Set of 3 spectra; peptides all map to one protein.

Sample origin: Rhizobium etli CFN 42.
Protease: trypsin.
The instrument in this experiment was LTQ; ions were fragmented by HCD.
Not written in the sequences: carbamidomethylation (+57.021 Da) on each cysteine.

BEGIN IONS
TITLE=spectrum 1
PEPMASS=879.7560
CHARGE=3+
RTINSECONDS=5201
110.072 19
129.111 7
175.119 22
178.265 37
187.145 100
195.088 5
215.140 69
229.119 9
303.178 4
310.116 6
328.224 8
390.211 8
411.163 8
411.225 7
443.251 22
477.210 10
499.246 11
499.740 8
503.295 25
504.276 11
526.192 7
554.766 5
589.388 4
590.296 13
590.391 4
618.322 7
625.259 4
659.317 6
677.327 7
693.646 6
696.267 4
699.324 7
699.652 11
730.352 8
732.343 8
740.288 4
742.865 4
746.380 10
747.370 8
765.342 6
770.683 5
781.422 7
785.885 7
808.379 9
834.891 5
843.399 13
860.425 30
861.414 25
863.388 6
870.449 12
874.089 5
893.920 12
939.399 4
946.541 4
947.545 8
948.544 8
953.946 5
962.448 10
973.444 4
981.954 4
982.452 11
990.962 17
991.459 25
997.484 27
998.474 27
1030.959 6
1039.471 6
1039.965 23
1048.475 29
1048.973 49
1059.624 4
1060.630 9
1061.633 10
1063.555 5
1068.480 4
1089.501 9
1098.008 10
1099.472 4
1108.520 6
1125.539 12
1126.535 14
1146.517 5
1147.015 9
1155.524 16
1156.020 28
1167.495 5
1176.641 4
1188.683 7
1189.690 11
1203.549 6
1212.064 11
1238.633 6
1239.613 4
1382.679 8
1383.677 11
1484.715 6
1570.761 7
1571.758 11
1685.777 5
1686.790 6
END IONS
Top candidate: TLIDVN[Deamidated]GHTDSTGSLQHNQDLSQR, probability 98%
Annotated peaks:
m/z 175.12: y1+
m/z 303.18: y2+
m/z 390.21: y3+
m/z 503.30: y4+
m/z 618.32: y5+
m/z 746.38: y6+
m/z 860.43: y7+
m/z 997.48: y8+
m/z 499.25: y8++
m/z 1125.54: y9+
m/z 1238.63: y10+
m/z 1382.68: y12+
m/z 1570.76: y14+
m/z 785.89: y14++
m/z 1685.78: y15+
m/z 843.40: y15++
m/z 893.92: y16++
m/z 962.45: y17++
m/z 990.96: y18++
m/z 1048.48: y19++
m/z 1098.01: y20++
m/z 1155.52: y21++
m/z 770.68: y21+++
m/z 1212.06: y22++
m/z 808.38: y22+++
m/z 215.14: b2+
m/z 328.22: b3+
m/z 443.25: b4+
m/z 1108.52: y9-NH3+
m/z 554.77: y9-NH3++
m/z 834.89: y15-NH3++
m/z 953.95: y17-NH3++
m/z 981.95: y18-H2O++
m/z 982.45: y18-NH3++
m/z 1039.47: y19-H2O++
m/z 1039.97: y19-NH3++
m/z 1089.50: y20-NH3++
m/z 1146.52: y21-H2O++
m/z 1147.02: y21-NH3++
m/z 1203.55: y22-NH3++
m/z 187.15: a2+
m/z 874.09: prec-NH3+++
m/z 195.09: internal GH
m/z 229.12: internal ID
m/z 310.12: internal N[Deamidated]GH
m/z 411.16: internal N[Deamidated]GHT
m/z 110.07: immonium H
m/z 991.46: y18++ iso1
m/z 1048.97: y19++ iso1
m/z 1126.54: y9+ iso1
m/z 1156.02: y21++ iso1
m/z 1383.68: y12+ iso1
m/z 1571.76: y14+ iso1
m/z 1686.79: y15+ iso1

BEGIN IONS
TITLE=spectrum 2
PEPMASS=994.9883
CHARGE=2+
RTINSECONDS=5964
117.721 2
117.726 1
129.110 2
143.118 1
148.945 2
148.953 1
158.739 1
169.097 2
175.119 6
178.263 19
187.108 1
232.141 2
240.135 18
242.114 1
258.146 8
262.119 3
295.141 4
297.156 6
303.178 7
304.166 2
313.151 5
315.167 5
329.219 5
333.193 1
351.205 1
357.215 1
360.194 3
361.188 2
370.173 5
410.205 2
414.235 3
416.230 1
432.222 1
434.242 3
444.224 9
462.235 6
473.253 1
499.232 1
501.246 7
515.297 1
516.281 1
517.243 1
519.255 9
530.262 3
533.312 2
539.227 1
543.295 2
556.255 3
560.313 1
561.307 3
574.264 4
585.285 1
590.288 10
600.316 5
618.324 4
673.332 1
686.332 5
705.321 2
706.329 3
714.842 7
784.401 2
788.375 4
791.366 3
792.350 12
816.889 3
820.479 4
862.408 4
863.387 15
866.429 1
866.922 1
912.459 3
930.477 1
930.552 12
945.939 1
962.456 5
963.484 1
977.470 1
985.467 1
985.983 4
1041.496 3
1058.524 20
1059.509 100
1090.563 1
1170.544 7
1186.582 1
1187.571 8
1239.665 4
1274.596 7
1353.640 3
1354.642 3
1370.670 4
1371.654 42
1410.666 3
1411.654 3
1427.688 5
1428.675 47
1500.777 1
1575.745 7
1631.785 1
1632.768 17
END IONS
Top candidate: VSAVGFGPSQPVASN[Deamidated]ASEAGR, probability 99%
Annotated peaks:
m/z 175.12: y1+
m/z 232.14: y2+
m/z 303.18: y3+
m/z 432.22: y4+
m/z 519.26: y5+
m/z 590.29: y6+
m/z 705.32: y7+
m/z 792.35: y8+
m/z 863.39: y9+
m/z 962.46: y10+
m/z 1059.51: y11+
m/z 530.26: y11++
m/z 1187.57: y12+
m/z 1274.60: y13+
m/z 1371.65: y14+
m/z 686.33: y14++
m/z 1428.68: y15+
m/z 714.84: y15++
m/z 1575.75: y16+
m/z 788.38: y16++
m/z 1632.77: y17+
m/z 816.89: y17++
m/z 866.43: y18++
m/z 187.11: b2+
m/z 258.15: b3+
m/z 357.22: b4+
m/z 414.24: b5+
m/z 561.31: b6+
m/z 618.32: b7+
m/z 930.48: b10+
m/z 501.25: y5-H2O+
m/z 1041.50: y11-H2O+
m/z 1170.54: y12-NH3+
m/z 585.29: y12-H2O++
m/z 1353.64: y14-H2O+
m/z 1410.67: y15-H2O+
m/z 1411.65: y15-NH3+
m/z 706.33: y15-NH3++
m/z 169.10: b2-H2O+
m/z 240.14: b3-H2O+
m/z 543.30: b6-H2O+
m/z 600.32: b7-H2O+
m/z 784.40: b9-H2O+
m/z 912.46: b10-H2O+
m/z 329.22: a4+
m/z 533.31: a6+
m/z 985.98: prec-H2O++
m/z 242.11: internal GPS
m/z 262.12: internal GFG
m/z 295.14: internal PSQ-H2O
m/z 304.17: internal VGF
m/z 313.15: internal PSQ
m/z 315.17: internal SAVG
m/z 361.19: internal VGFG
m/z 370.17: internal GPSQ
m/z 410.21: internal PSQP
m/z 1354.64: y14-H2O+ iso1

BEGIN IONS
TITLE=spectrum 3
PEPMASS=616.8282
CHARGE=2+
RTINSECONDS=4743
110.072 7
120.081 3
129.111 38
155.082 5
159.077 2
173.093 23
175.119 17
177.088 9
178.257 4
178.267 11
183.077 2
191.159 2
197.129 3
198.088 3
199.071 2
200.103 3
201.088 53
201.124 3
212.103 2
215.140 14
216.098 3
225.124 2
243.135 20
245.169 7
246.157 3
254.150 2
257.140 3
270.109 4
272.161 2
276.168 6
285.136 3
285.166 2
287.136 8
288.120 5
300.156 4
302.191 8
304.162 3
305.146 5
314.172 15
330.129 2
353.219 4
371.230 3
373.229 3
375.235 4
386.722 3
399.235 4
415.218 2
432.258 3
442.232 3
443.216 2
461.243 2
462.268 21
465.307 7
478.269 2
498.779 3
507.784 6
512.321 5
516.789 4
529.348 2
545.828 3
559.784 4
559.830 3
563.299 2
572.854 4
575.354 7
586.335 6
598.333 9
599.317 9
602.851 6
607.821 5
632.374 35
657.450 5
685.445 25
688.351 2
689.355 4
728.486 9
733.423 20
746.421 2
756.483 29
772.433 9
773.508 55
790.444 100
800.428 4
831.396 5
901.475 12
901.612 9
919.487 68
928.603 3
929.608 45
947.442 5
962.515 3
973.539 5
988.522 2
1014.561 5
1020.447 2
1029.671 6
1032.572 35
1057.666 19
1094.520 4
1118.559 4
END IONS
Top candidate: AQ[Deamidated]LEGTGISVTR, probability 98%
Annotated peaks:
m/z 175.12: y1+
m/z 276.17: y2+
m/z 375.24: y3+
m/z 462.27: y4+
m/z 575.35: y5+
m/z 632.37: y6+
m/z 733.42: y7+
m/z 790.44: y8+
m/z 919.49: y9+
m/z 1032.57: y10+
m/z 516.79: y10++
m/z 201.09: b2+
m/z 314.17: b3+
m/z 443.22: b4+
m/z 772.43: y8-H2O+
m/z 386.72: y8-H2O++
m/z 901.48: y9-H2O+
m/z 1014.56: y10-H2O+
m/z 507.78: y10-H2O++
m/z 183.08: b2-H2O+
m/z 173.09: a2+
m/z 415.22: a4+
m/z 607.82: prec-H2O++
m/z 159.08: internal GT
m/z 198.09: internal GTG-H2O
m/z 201.12: internal IS
m/z 215.14: internal Q[Deamidated]L-CO
m/z 216.10: internal GTG
m/z 243.14: internal Q[Deamidated]L
m/z 254.15: internal TGI-H2O
m/z 270.11: internal EGT-H2O
m/z 272.16: internal TGI
m/z 288.12: internal EGT
m/z 300.16: internal LEG

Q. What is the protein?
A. Outer membrane lipoprotein (ompA, Q2K6F8).

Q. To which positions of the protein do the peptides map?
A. AQLEGTGISVTR (89-100), TLIDVNGHTDSTGSLQHNQDLSQR (143-166), VSAVGFGPSQPVASNASEAGR (185-205).

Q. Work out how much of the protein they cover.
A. They cover 26% of the protein, 57 of its 221 residues.